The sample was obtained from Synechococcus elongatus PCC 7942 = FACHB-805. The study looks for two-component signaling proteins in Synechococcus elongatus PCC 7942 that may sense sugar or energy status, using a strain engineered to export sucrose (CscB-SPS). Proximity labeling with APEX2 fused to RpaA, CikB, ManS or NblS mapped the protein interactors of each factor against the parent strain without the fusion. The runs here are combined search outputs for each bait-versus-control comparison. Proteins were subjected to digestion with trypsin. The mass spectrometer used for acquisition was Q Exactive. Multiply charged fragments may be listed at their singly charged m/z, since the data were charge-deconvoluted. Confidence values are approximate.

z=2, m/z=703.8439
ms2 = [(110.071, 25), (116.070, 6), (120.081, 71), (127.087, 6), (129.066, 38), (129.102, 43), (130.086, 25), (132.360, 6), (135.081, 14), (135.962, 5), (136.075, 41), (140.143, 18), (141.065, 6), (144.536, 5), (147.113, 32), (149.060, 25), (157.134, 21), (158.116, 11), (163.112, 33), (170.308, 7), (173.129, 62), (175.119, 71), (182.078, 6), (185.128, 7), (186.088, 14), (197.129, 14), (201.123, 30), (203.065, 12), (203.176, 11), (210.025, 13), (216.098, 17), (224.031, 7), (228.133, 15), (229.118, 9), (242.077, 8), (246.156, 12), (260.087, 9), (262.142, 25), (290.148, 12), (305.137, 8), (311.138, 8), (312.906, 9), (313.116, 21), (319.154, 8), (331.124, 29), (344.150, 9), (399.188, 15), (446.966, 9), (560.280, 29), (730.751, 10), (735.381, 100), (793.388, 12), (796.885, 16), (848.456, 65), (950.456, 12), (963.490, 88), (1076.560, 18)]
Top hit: AGSDLDLGGFAIDR
Posterior probability: 0.90
Elemental formula: C60H95N17O22 | Order taken from the database: A1-G2, G8-I12
Peaks accounted for:
120.081	imm. F
129.066	b2
157.134	int AI-28
175.119	y1
185.128	int AI
201.123	int DL-28
203.065	int SD
216.098	b3
228.133	int LGG
229.118	int DL
242.077	int GSD-18
260.087	int GSD
290.148	y2
313.116	b4-18
331.124	b4
735.381	y7
848.456	y8
963.490	y9
1076.560	y10